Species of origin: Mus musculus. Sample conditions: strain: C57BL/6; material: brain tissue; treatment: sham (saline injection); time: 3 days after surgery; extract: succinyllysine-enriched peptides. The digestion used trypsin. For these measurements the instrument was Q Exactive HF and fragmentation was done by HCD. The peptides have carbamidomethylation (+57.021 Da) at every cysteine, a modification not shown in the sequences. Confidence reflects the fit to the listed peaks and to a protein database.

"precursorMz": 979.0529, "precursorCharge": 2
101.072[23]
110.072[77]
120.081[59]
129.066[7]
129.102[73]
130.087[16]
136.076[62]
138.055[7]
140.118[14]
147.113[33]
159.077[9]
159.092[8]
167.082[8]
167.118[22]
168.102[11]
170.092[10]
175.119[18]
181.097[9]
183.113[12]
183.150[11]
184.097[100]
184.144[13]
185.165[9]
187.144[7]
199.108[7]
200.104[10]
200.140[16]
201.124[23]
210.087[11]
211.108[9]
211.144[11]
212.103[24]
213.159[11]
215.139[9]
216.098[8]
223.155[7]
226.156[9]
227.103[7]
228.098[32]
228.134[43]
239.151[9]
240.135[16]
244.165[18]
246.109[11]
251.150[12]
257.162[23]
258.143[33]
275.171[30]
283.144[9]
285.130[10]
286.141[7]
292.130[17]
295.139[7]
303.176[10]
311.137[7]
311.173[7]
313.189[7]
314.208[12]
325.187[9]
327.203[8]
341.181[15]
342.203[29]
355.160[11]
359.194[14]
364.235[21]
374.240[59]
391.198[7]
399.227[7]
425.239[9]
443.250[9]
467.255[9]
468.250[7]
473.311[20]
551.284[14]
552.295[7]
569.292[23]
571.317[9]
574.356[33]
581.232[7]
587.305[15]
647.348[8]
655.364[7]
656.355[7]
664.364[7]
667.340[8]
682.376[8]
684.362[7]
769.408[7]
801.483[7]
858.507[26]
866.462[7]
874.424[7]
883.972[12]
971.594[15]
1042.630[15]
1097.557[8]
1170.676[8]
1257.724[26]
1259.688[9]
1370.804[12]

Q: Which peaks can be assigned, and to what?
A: y1 +K at 147.113, y2 +Q at 275.171, y3 +V at 374.240, y4 +V at 473.311, y5 +T at 574.356, y7 +NI at 801.483, y8 +G at 858.507, y9 +L at 971.594, y10 +A at 1042.630, y11 +Q at 1170.676, y12 +S at 1257.724, y13 +L at 1370.804, b3 +GST at 246.109, b4 +L at 359.194, b5 +K(succ) at 587.305, y1-H2O at 129.102, y1-NH3 at 130.087, y2-H2O at 257.162, y2-NH3 at 258.143, b3-H2O at 228.098, b4-H2O at 341.181, b5-H2O at 569.292, b6-H2O at 682.376, b7-H2O at 769.408, internal-QAL at 313.189, internal-ITV at 314.208, internal-VVQ at 327.203, internal-TLK(succ)-H2O at 425.239, internal-TLK(succ) at 443.250, Imm-Q at 101.072

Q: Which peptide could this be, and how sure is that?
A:
1) GSTLK(succ)LSQALGNITVVQK | 99%

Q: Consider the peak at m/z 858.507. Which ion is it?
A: m/z 858.507, ion y8, the last 8 residues (GNITVVQK), charge 1+.